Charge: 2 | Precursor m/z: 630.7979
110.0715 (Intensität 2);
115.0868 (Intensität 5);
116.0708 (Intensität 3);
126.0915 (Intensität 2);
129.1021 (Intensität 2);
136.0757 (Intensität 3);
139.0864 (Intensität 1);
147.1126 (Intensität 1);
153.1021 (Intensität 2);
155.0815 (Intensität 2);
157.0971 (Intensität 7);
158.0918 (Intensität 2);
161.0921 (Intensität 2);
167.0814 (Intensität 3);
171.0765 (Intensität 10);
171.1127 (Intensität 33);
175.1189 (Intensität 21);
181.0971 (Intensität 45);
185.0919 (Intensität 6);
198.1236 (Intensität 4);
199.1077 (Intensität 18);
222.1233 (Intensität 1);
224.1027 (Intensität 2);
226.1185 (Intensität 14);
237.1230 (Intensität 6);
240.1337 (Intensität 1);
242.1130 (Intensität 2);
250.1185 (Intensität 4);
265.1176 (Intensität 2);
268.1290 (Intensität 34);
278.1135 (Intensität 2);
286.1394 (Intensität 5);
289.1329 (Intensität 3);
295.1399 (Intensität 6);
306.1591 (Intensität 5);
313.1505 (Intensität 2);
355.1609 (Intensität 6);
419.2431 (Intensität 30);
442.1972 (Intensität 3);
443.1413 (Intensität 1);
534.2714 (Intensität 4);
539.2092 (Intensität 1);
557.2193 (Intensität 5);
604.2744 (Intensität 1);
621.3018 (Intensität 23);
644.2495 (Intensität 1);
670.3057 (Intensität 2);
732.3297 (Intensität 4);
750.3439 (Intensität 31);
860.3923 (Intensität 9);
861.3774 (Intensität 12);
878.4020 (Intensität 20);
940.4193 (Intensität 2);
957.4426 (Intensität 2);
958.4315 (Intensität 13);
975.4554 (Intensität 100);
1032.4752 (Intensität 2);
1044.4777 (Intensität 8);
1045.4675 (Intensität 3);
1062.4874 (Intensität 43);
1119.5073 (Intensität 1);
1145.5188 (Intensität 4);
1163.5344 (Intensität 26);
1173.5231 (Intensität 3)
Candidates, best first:
1. PTSPQESDLMR (confidence 0.99)
Mods: none; Molecular formula: C51H85N15O20S; Error: -0.3 ppm; Bond coverage: 10 of 10; Protein's organism: Spodoptera frugiperda; Observed mass: 1259.581 Da; Order taken from the database: none
Annotation: {"975.4554": "y8", "181.0971": "b2-H2O", "1062.4874": "y9", "268.1290": "b3-H2O", "171.1127": "a2", "750.3439": "y6", "419.2431": "y3", "1163.5344": "y10", "621.3018": "y5", "175.1189": "y1", "878.4020": "y7", "199.1077": "b2", "226.1185": "PQ internal", "958.4315": "y8-NH3", "861.3774": "y7-NH3", "860.3923": "y7-H2O", "1044.4777": "y9-H2O", "157.0971": "SP-CO internal", "355.1609": "PQE internal", "295.1399": "SPQ-H2O internal", "185.0919": "SP internal", "286.1394": "b3", "557.2193": "PQESD internal", "306.1591": "y2", "732.3297": "y6-H2O", "534.2714": "y4", "1145.5188": "y10-H2O", "198.1236": "PQ-CO internal", "167.0814": "SP-H2O internal", "289.1329": "y2-NH3", "1045.4675": "y9-NH3", "158.0918": "y1-NH3", "313.1505": "SPQ internal", "957.4426": "y8-H2O", "670.3057": "PQESDL internal", "604.2744": "y5-NH3"}

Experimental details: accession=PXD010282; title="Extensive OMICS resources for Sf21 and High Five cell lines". Species in the dataset: Spodoptera frugiperda and Trichoplusia ni. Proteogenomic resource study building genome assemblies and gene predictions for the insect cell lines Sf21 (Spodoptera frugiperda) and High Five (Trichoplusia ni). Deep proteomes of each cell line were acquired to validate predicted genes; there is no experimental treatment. Protease for the digest: trypsin. These are deconvoluted peaks, so an ion of higher charge, the precursor included, can appear at its 1+ m/z.